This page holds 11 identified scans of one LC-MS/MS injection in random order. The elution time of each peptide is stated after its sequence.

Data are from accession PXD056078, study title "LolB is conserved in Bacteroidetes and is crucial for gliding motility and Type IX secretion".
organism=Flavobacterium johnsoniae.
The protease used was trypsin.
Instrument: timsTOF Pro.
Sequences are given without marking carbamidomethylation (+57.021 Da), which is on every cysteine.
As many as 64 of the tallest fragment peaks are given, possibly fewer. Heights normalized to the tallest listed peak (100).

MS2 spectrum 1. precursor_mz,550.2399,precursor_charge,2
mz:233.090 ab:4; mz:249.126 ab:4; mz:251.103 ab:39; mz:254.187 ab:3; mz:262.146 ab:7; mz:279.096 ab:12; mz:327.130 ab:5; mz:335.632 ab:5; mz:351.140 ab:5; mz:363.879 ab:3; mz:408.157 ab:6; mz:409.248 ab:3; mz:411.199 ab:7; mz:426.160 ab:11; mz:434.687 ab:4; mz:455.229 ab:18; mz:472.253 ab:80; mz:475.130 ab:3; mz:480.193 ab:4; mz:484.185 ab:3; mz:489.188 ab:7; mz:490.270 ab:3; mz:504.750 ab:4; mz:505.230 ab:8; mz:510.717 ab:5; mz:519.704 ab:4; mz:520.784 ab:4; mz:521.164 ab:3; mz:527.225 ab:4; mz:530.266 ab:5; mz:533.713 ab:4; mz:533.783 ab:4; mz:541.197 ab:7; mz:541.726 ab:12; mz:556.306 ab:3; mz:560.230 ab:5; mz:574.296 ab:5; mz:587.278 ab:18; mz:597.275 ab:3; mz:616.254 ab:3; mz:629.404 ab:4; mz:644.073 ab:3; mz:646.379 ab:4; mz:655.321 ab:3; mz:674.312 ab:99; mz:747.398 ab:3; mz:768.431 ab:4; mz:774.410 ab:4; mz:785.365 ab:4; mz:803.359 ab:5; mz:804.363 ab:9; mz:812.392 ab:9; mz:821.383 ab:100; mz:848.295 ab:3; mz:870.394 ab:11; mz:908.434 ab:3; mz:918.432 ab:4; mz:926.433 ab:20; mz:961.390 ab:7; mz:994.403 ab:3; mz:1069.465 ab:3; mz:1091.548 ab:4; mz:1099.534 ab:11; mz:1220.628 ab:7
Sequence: DYFSDPNNK, probability 0.99
Marked peaks:
* 251.103 = a2+
* 279.096 = b2+
* 327.130 = int DPN
* 408.157 = b3-H2O+
* 411.199 = y7++
* 426.160 = b3+
* 455.229 = y4-NH3+
* 472.253 = y4+
* 541.726 = prec-NH3++
* 587.278 = y5+
* 674.312 = y6+
* 803.359 = y7-H2O+
* 804.363 = y7-NH3+
* 821.383 = y7+
RT: 20.1 min

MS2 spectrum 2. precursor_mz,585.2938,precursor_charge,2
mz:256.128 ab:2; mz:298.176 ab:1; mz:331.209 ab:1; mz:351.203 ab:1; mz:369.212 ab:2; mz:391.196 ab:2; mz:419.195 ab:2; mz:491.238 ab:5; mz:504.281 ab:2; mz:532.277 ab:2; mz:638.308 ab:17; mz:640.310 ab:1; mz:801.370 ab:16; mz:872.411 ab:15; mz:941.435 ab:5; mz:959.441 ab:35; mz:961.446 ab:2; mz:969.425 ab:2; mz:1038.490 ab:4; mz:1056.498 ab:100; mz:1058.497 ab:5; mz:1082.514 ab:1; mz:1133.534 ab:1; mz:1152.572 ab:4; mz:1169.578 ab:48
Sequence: LPSAYFCGVR, probability 0.99
Marked peaks:
* 256.128 = int PSA
* 298.176 = b3+
* 331.209 = y3+
* 351.203 = b4-H2O+
* 369.212 = b4+
* 419.195 = int PSAY
* 491.238 = y4+
* 504.281 = a5+
* 532.277 = b5+
* 638.308 = y5+
* 801.370 = y6+
* 872.411 = y7+
* 941.435 = y8-H2O+
* 959.441 = y8+
* 1038.490 = y9-H2O+
* 1056.498 = y9+
* 1169.578 = prec+
RT: 33.0 min

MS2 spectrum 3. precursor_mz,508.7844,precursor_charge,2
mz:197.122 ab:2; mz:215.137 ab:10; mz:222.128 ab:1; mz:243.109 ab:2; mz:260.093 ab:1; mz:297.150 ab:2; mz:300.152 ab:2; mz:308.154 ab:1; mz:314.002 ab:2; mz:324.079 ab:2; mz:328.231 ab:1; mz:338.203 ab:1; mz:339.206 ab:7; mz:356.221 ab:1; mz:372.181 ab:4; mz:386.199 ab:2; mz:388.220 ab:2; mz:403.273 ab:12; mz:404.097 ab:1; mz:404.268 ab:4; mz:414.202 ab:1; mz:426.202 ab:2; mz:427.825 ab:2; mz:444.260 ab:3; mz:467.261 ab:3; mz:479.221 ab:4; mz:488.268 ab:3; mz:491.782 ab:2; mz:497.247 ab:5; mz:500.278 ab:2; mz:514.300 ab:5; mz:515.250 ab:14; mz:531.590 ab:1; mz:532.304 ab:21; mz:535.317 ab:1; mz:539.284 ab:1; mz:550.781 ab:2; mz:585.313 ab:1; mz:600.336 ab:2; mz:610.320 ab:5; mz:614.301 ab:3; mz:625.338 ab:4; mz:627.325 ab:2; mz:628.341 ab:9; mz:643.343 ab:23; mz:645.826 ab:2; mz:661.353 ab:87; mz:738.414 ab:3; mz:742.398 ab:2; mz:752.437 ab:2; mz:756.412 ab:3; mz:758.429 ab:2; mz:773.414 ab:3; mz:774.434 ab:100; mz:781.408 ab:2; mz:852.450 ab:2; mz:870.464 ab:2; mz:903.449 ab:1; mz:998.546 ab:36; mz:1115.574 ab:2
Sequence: EIIEEGKAK, probability 0.99
Marked peaks:
* 215.137 = a2+
* 338.203 = b3-H2O+
* 356.221 = b3+
* 403.273 = y4+
* 444.260 = y8++
* 500.278 = prec-NH3++
* 514.300 = y5-H2O+
* 532.304 = y5+
* 614.301 = b5+
* 643.343 = y6-H2O+
* 661.353 = y6+
* 756.412 = y7-H2O+
* 774.434 = y7+
* 781.408 = b7-H2O+
* 852.450 = b8-H2O+
* 870.464 = b8+
RT: 11.4 min

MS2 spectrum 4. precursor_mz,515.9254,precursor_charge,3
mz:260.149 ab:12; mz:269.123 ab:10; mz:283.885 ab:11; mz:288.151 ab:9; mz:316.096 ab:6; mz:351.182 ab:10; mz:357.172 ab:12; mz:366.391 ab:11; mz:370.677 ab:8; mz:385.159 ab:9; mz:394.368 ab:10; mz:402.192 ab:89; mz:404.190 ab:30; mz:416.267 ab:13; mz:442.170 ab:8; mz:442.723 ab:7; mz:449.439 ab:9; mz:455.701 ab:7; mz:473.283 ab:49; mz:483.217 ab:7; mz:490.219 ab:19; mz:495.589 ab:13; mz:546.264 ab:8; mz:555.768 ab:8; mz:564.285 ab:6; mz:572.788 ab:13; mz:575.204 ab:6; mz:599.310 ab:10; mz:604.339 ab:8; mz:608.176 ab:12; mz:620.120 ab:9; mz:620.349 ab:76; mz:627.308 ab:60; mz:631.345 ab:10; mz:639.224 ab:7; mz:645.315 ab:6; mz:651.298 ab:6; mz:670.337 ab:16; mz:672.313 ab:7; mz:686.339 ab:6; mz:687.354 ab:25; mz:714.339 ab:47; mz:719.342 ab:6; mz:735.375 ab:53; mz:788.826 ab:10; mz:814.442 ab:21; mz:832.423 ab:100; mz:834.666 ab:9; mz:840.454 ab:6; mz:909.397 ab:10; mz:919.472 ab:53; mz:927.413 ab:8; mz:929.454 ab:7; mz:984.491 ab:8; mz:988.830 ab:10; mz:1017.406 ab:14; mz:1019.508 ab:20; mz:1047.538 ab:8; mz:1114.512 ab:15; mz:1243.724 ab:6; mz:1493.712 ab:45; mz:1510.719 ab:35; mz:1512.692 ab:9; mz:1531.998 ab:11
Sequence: RMNPQSPDFGIQR, probability 0.99
Marked peaks:
* 260.149 = a2+
* 288.151 = b2+
* 385.159 = b3-NH3+
* 402.192 = b3+
* 416.267 = y3+
* 473.283 = y4+
* 564.285 = y10-NH3++
* 572.788 = y10++
* 599.310 = a5+
* 620.349 = y5+
* 627.308 = b5+
* 686.339 = b12++
* 714.339 = b6+
* 735.375 = y6+
* 832.423 = y7+
* 909.397 = b8-NH3+
* 919.472 = y8+
* 1047.538 = y9+
RT: 24.9 min

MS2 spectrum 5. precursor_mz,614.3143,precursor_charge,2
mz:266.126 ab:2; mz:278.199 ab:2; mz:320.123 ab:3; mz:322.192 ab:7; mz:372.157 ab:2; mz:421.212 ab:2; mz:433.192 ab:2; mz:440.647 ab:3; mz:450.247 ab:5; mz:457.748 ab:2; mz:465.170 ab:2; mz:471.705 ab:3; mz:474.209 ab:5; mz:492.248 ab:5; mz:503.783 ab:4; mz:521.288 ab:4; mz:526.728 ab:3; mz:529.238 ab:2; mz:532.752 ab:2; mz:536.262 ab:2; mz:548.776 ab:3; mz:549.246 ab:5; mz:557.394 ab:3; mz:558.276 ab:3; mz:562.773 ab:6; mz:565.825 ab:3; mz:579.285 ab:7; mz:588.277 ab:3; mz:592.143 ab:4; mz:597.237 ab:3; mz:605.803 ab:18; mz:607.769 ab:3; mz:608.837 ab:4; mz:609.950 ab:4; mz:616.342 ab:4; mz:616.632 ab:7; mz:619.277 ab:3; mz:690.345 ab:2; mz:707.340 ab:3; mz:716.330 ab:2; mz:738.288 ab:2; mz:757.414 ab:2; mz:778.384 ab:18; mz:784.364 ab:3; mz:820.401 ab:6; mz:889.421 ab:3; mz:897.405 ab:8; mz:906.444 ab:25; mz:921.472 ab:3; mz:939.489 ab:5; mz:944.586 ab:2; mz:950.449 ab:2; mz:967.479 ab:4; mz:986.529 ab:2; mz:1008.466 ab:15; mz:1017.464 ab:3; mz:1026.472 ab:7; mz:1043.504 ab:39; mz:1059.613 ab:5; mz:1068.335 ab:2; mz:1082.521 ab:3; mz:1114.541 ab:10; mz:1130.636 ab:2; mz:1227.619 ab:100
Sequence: IAHQAQGNFNK, probability 0.99
Marked peaks:
* 322.192 = b3+
* 450.247 = b4+
* 521.288 = b5+
* 532.752 = b10-NH3++
* 579.285 = y5+
* 605.803 = prec-NH3++
* 707.340 = y6+
* 778.384 = y7+
* 820.401 = b8+
* 889.421 = y8-NH3+
* 906.444 = y8+
* 950.449 = b9-NH3+
* 967.479 = b9+
* 1026.472 = y9-NH3+
* 1043.504 = y9+
* 1114.541 = y10+
* 1227.619 = prec+
RT: 9.9 min

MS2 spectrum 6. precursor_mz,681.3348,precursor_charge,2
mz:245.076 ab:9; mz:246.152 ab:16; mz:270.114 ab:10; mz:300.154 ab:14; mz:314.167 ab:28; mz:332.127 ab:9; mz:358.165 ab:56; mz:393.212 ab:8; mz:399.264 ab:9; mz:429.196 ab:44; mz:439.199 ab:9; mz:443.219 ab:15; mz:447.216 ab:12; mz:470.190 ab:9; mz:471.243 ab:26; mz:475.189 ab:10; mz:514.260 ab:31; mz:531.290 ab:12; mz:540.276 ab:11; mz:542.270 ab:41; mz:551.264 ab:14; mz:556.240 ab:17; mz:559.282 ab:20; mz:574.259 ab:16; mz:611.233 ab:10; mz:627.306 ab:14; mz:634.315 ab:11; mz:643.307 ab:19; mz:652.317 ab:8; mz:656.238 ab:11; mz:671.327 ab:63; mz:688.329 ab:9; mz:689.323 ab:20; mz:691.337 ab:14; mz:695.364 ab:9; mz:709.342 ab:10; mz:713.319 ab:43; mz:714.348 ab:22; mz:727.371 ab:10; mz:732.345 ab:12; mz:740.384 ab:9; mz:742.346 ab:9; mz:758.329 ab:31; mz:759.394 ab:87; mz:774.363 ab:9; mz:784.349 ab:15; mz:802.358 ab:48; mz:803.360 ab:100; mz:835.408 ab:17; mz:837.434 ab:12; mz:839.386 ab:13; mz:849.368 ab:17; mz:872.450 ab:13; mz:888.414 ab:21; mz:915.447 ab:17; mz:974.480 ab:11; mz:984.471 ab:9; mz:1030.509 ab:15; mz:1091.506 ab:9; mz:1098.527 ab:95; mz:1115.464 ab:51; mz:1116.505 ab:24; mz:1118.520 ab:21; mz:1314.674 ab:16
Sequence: LDEIAEMLNSIN, probability 0.99
Marked peaks:
* 314.167 = int EIA
* 332.127 = int AEM
* 358.165 = b3+
* 429.196 = int DEIA
* 447.216 = y4+
* 471.243 = b4+
* 542.270 = b5+
* 671.327 = b6+
* 691.337 = y6+
* 774.363 = a7+
* 784.349 = b7-H2O+
* 802.358 = b7+
* 803.360 = y7-NH3+
* 915.447 = b8+
* 1098.527 = b10-H2O+
* 1116.505 = b10+
RT: 54.1 min

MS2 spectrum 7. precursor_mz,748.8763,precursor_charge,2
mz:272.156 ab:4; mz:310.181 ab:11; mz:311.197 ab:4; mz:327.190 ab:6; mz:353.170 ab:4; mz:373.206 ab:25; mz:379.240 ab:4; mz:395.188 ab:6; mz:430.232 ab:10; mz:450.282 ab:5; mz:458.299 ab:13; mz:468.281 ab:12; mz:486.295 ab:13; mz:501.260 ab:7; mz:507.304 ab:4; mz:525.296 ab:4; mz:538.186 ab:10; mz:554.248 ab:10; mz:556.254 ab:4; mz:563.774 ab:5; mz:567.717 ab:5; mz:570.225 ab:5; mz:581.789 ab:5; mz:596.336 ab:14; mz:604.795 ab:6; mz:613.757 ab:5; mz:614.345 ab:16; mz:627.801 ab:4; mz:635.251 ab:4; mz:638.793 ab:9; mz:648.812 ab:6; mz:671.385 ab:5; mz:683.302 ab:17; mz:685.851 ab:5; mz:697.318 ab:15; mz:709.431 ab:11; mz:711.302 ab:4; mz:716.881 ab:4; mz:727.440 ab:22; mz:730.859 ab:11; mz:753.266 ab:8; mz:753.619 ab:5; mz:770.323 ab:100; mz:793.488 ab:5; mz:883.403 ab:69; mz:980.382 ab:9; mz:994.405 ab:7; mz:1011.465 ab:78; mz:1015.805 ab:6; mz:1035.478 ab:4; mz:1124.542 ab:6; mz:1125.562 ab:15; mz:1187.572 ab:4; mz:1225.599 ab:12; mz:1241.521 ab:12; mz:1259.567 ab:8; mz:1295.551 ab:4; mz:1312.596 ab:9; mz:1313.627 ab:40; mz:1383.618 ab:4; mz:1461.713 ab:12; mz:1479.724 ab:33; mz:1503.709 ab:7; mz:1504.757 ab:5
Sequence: IASTLQISEDEYK, probability 0.99
Marked peaks:
* 272.156 = b3+
* 310.181 = y2+
* 373.206 = b4+
* 430.232 = int STLQ
* 458.299 = a5+
* 468.281 = b5-H2O+
* 486.295 = b5+
* 554.248 = y4+
* 596.336 = b6-H2O+
* 604.795 = y10-NH3++
* 614.345 = b6+
* 709.431 = b7-H2O+
* 727.440 = b7+
* 770.323 = y6+
* 883.403 = y7+
* 1011.465 = y8+
* 1124.542 = y9+
* 1187.572 = b11+
* 1225.599 = y10+
RT: 30.1 min

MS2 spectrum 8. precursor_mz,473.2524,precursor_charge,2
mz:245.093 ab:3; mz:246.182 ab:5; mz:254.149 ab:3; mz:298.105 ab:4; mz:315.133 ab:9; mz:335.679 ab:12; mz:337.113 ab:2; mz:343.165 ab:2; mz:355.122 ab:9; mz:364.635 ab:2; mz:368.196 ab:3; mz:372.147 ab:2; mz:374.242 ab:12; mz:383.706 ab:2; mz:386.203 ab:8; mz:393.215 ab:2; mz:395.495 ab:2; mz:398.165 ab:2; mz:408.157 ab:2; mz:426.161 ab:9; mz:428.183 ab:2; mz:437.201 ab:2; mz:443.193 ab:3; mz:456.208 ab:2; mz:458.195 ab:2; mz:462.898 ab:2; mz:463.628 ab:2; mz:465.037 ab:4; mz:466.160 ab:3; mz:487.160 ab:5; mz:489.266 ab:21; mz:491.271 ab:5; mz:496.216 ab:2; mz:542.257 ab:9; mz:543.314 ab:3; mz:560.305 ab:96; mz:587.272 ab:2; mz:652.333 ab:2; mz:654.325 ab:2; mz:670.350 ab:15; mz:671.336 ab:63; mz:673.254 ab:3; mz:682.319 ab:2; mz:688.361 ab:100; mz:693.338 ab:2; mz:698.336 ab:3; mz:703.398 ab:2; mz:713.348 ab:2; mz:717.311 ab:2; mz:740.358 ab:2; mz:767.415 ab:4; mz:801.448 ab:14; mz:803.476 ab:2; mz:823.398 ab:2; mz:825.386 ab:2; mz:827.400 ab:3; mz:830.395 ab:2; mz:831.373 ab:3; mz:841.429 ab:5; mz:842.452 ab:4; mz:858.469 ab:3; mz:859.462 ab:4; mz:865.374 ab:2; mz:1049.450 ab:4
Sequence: SGLQADGAVK, probability 0.99
Marked peaks:
* 246.182 = y2+
* 315.133 = int QAD
* 335.679 = y7-H2O++
* 368.196 = b4-H2O+
* 374.242 = y4+
* 386.203 = b4+
* 489.266 = y5+
* 560.305 = y6+
* 670.350 = y7-H2O+
* 671.336 = y7-NH3+
* 682.319 = b8-H2O+
* 688.361 = y7+
* 801.448 = y8+
* 858.469 = y9+
RT: 14.5 min

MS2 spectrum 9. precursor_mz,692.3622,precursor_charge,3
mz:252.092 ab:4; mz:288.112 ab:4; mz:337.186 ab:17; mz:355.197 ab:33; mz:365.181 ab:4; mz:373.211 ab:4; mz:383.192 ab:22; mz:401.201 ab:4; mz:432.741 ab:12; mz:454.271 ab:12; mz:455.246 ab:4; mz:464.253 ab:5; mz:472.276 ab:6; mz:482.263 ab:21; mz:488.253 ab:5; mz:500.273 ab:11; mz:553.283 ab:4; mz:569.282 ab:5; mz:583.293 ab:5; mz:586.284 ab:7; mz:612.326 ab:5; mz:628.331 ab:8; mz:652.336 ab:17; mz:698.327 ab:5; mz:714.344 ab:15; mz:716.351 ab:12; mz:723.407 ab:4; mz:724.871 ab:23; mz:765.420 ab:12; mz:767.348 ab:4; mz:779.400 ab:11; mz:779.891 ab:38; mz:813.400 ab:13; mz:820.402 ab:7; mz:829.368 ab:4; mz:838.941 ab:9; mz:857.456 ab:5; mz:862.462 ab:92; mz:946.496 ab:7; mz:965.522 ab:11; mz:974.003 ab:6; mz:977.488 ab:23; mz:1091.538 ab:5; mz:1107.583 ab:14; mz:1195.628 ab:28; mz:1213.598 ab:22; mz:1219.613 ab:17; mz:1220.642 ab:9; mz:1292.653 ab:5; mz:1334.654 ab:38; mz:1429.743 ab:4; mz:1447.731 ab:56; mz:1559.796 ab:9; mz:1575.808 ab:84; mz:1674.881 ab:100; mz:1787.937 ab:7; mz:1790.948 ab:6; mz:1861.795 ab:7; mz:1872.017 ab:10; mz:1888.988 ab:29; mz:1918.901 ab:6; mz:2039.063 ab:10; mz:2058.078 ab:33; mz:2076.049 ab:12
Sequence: EGTIVQIDKNDPIYNVEK, probability 0.99
Marked peaks:
* 383.192 = b4-H2O+
* 401.201 = b4+
* 472.276 = a5+
* 482.263 = b5-H2O+
* 500.273 = b5+
* 628.331 = b6+
* 652.336 = y5+
* 723.407 = b7-H2O+
* 765.420 = y6+
* 779.400 = y13-H2O++
* 779.891 = y13-NH3++
* 862.462 = y7+
* 977.488 = y8+
* 1091.538 = y9+
* 1213.598 = b11+
* 1219.613 = y10+
* 1292.653 = b12-H2O+
* 1334.654 = y11+
* 1429.743 = y12-H2O+
* 1447.731 = y12+
* 1575.808 = y13+
* 1674.881 = y14+
* 1787.937 = y15+
* 1888.988 = y16+
RT: 34.7 min

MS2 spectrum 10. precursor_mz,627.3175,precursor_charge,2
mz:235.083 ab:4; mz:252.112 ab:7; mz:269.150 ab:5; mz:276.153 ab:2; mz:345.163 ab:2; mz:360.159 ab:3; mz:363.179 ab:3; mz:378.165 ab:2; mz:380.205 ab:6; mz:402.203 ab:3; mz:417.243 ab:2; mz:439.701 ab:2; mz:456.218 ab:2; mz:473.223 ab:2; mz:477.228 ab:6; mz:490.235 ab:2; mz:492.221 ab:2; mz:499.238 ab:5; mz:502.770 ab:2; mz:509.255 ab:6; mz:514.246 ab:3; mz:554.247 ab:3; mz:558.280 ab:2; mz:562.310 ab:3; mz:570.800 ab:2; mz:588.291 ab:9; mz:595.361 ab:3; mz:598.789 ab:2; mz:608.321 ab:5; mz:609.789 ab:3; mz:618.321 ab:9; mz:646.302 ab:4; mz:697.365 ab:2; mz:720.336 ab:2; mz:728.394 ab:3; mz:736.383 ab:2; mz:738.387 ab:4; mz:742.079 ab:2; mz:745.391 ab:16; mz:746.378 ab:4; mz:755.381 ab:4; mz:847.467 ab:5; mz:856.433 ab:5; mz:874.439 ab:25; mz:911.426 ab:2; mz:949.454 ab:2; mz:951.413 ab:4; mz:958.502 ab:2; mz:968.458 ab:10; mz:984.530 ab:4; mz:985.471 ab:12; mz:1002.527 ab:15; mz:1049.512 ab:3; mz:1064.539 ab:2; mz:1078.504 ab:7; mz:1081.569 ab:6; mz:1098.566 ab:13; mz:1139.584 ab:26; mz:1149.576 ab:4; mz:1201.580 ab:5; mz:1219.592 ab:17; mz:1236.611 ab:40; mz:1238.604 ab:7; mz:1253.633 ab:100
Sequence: NHKEVFTEIH, probability 0.99
Marked peaks:
* 235.083 = b2-NH3+
* 252.112 = b2+
* 360.159 = int FTE-H2O
* 363.179 = b3-NH3+
* 378.165 = int FTE
* 380.205 = b3+
* 492.221 = b4-NH3+
* 509.255 = b4+
* 608.321 = b5+
* 618.321 = prec-H2O++
* 745.391 = y6+
* 755.381 = b6+
* 856.433 = b7+
* 874.439 = y7+
* 968.458 = b8-NH3+
* 984.530 = y8-H2O+
* 985.471 = b8+
* 1002.527 = y8+
* 1098.566 = b9+
* 1139.584 = y9+
* 1253.633 = prec+
RT: 16.8 min

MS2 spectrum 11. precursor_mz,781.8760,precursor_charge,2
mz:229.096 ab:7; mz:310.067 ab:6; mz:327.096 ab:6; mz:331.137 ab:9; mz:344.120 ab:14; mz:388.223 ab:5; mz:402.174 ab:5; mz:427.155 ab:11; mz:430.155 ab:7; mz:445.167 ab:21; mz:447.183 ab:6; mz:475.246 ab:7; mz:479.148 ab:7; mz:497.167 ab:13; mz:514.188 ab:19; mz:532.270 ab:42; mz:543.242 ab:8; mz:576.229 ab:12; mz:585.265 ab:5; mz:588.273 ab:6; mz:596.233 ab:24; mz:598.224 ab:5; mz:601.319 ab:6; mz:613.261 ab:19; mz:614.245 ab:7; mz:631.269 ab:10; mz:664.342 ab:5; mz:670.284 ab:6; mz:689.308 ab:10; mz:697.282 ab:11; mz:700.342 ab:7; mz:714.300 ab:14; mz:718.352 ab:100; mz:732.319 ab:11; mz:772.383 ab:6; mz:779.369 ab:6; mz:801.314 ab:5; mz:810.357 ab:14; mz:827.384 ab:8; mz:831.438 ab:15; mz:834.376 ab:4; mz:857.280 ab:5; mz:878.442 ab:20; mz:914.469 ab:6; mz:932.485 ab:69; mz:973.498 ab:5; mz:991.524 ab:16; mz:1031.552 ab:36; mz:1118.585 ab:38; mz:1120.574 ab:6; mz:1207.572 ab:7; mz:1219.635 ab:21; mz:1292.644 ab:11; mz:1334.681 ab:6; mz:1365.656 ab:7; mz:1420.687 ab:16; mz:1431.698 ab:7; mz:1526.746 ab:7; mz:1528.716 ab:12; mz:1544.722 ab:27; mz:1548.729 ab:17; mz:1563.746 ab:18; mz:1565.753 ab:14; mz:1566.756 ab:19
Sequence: NNDTSVTIWGSGSPK, probability 0.99
Marked peaks:
* 229.096 = b2+
* 327.096 = b3-NH3+
* 344.120 = b3+
* 388.223 = y4+
* 427.155 = b4-H2O+
* 445.167 = b4+
* 475.246 = y5+
* 514.188 = b5-H2O+
* 532.270 = y6+
* 601.319 = y12-H2O++
* 613.261 = b6-H2O+
* 614.245 = b6-NH3+
* 631.269 = b6+
* 700.342 = y7-H2O+
* 714.300 = b7-H2O+
* 718.352 = y7+
* 732.319 = b7+
* 827.384 = b8-H2O+
* 831.438 = y8+
* 914.469 = y9-H2O+
* 932.485 = y9+
* 1031.552 = y10+
* 1118.585 = y11+
* 1219.635 = y12+
RT: 30.9 min